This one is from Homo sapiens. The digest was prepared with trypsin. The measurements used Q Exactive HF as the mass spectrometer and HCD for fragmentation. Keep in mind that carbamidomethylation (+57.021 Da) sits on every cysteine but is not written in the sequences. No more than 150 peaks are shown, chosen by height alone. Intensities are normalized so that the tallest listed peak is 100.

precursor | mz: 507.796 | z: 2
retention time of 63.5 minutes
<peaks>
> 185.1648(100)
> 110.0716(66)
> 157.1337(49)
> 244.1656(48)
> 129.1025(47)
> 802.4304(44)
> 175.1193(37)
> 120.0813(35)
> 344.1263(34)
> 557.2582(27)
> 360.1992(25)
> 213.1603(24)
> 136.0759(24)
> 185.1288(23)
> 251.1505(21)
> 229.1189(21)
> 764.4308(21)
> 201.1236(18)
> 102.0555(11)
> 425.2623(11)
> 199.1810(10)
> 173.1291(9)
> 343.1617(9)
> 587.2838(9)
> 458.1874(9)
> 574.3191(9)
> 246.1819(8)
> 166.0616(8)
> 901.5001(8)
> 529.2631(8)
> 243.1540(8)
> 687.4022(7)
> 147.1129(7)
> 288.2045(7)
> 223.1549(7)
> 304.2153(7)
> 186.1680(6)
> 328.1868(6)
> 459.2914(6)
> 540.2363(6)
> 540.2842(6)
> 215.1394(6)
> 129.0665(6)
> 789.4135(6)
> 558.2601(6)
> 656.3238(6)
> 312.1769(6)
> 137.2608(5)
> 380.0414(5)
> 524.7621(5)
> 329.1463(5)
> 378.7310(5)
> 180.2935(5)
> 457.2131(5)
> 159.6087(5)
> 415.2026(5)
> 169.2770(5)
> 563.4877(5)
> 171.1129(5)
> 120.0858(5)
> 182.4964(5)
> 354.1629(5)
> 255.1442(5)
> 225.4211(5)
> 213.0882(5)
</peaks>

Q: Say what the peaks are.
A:
129.1025,y1-18
147.1129,y1
185.1648,a2
186.1680,a2 M+1
213.1603,b2
246.1819,y2
328.1868,b3
329.1463,internal DNV
343.1617,internal LDN
458.1874,internal DLDN
459.2914,y4
574.3191,y5
687.4022,y6
802.4304,y7
901.5001,y8

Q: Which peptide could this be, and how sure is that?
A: IVDLDNVVK
Probability: 99%

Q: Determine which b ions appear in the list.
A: b2 and b3.

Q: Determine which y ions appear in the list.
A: y1, y2, y4, y5, y6, y7 and y8.

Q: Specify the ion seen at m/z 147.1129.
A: mz=147.1129; ion=y1; description=the last residue (K), charge 1+